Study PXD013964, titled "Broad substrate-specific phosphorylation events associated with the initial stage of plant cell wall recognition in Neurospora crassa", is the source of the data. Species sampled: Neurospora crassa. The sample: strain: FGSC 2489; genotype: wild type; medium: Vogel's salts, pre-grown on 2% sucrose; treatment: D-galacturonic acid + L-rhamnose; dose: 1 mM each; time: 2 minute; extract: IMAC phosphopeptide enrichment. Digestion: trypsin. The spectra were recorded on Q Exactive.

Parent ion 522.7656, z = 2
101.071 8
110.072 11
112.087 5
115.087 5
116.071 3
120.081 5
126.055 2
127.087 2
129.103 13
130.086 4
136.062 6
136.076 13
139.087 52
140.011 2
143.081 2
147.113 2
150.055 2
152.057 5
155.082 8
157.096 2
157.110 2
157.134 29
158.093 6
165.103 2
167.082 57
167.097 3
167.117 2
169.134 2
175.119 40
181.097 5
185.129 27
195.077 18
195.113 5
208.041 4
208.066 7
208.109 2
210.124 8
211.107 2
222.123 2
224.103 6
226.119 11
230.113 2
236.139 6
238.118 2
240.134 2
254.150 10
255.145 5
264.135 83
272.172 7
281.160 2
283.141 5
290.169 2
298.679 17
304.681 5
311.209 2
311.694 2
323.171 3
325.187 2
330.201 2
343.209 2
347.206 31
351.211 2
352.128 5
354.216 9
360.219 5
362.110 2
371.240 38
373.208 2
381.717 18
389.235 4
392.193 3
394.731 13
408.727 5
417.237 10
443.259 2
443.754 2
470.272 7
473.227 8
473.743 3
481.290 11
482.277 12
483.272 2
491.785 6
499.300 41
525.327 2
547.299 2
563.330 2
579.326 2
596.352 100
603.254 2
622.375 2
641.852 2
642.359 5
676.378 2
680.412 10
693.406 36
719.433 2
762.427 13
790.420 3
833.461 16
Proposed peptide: IAS(ph)PPQPVR
Chance of being right: 99%
Other candidates: none
Modifications: phosphorylation on S3; Chemical formula: C43H74N13O15P; Calculated mass: 1043.5165 Da; Error: +0.1 ppm; Intensity explained: 52%; Bond coverage: 6 of 8; Species: Neurospora crassa; Neutral mass: 1043.517 Da
Fragment assignments:
imm. Q: 101.07
imm. R-NH3: 112.09
y1-H2O: 157.11
a2: 157.13
y1-NH3: 158.09
b2-H2O: 167.12
y1: 175.12
b2: 185.13
internal PP: 195.11
internal PQ: 226.12
b3-H3PO4: 254.15
y5-NH3^2: 290.17
y5^2: 298.68
internal PPQ: 323.17
internal QPV: 325.19
y6^2: 347.21
b3: 352.13
y3-NH3: 354.22
internal S(ph)PP: 362.11
y3: 371.24
y7-H3PO4^2: 381.72
y8-H3PO4^2: 417.24
y4-H2O: 481.29
y4-NH3: 482.28
y4: 499.30
y5-NH3: 579.33
y5: 596.35
y6-NH3: 676.38
y6: 693.41
y7-H3PO4: 762.43
y8-H3PO4: 833.46